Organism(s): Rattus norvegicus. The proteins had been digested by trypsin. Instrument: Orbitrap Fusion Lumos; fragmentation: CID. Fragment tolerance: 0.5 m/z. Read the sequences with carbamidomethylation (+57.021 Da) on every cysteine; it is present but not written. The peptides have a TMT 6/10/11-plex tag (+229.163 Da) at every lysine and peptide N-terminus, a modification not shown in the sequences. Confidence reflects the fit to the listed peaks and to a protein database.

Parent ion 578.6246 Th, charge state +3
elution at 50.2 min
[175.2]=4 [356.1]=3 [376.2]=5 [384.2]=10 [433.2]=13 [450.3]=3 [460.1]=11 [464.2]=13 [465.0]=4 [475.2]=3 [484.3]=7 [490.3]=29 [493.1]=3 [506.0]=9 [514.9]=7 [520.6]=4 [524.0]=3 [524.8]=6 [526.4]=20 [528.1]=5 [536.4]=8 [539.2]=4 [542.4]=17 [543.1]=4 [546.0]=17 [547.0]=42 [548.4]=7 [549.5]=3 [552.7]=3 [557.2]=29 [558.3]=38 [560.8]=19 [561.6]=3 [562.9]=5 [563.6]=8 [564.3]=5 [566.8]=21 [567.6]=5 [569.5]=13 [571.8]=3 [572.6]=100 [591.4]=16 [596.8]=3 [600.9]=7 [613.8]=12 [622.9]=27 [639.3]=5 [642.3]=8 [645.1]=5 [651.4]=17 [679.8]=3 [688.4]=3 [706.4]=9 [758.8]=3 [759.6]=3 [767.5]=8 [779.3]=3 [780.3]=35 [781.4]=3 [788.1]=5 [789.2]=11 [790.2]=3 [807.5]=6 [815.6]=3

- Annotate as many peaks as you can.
  376.2 -> y(1) | 433.2 -> y(2) | 490.3 -> y(3) | 591.4 -> y(4) | 706.4 -> y(5) | 807.5 -> y(6) | 484.3 -> y(7)^2 | 548.4 -> y(8)^2 | 639.3 -> b(4) | 767.5 -> b(5) | 384.2 -> b(5)^2 | 514.9 -> b(7)^2 | 622.9 -> b(9)^2 | 651.4 -> b(10)^2 | 679.8 -> b(11)^2 | 688.4 -> y(5)-H2O | 506.0 -> b(7)-H2O^2 | 613.8 -> b(9)-H2O^2 | 464.2 -> b(6)^2 or b(2)-NH3

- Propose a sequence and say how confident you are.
  1. HNSAQCTDTGGK: 0.99

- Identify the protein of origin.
  C-type lectin domain family 14 member A (Clec14a, F7FMP6), residues 455 to 466.

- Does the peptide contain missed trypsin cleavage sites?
  Zero.

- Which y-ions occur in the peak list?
  y1, y2, y3, y4, y5, y6, y7 and y8.

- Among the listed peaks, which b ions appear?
  b4, b5, b7, b9, b10 and b11.